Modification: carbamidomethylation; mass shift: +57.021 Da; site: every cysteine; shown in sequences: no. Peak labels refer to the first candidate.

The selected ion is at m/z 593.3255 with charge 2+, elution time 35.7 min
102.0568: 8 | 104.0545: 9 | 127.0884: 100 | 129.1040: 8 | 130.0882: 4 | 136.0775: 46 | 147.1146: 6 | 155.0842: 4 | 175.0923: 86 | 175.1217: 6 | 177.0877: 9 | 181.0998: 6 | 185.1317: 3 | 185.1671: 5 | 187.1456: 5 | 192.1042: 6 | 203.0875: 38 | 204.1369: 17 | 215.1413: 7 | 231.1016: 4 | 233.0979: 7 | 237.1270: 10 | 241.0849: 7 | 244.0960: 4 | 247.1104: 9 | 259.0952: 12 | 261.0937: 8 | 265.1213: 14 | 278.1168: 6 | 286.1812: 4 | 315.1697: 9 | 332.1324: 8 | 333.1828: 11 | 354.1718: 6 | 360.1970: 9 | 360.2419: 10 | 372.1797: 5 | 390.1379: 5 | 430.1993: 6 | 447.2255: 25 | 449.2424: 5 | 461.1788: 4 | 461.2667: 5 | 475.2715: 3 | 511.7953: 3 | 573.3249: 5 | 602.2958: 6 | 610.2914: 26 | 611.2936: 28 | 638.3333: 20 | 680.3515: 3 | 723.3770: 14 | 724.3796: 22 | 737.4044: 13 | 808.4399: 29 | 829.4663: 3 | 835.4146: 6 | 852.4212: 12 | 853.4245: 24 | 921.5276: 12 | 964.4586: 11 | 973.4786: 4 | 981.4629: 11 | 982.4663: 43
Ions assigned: y1+ 147.11, y3+ 360.24, y4+ 475.27, y5+ 638.33, y6+ 737.40, y7+ 808.44, y8+ 921.53, y8++ 461.27, y9++ 511.80, b2+ 265.12, b4+ 449.24, y1-H2O+ 129.10, y1-NH3+ 130.09, b2-H2O+ 247.11, b3-H2O+ 360.20, a2+ 237.13, int(TIA) 286.18, immonium Y 136.08
ID: YTIAVYDGRK
Estimated confidence: 99%
Monoisotopic mass: 1184.6190 Da
Error: +14.7 ppm
Intensity explained: 24%
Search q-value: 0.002
Residues whose order the peaks leave open: G8-R9

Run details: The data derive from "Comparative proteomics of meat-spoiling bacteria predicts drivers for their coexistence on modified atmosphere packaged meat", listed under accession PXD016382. Sample details: material: bacterial cells; medium: meat simulation medium; time: exponential growth phase. Digestion protease: trypsin. Fragment spectra were generated by HCD and measured on Q Exactive HF-X.